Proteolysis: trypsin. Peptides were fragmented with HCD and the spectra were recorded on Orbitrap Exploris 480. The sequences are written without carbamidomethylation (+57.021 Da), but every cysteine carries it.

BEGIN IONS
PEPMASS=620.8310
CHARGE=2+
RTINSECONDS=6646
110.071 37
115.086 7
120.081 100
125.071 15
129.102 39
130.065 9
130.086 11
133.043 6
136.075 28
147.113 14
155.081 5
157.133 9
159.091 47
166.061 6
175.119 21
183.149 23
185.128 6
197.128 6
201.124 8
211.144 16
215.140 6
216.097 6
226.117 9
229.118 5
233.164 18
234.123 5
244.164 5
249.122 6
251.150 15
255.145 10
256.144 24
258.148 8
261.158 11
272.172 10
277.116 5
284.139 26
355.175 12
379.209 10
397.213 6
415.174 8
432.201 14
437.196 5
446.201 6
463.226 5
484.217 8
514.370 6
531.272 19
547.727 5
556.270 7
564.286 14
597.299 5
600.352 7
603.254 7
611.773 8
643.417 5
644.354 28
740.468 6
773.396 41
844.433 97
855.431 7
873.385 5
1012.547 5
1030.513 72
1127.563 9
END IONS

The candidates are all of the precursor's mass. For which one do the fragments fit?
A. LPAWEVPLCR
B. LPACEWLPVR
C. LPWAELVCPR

Pick C, LPWAELVCPR. b and y ion matches: 8 for A, 5 for B and 12 for C.

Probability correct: 99%
Assigned peaks: 133.043: immonium C(cam), 159.091: immonium W, 175.119: y1, 183.149: a2, 211.144: b2, 255.145: y2-NH3, 256.144: PW-CO internal, 272.172: y2, 284.139: PW internal, 355.175: PWA internal, 379.209: b3-H2O, 415.174: y3-NH3, 432.201: y3, 484.217: PWAE internal, 531.272: y4, 564.286: y9 2+, 597.299: b5, 644.354: y5, 773.396: y6, 844.433: y7, 1030.513: y8, 1127.563: y9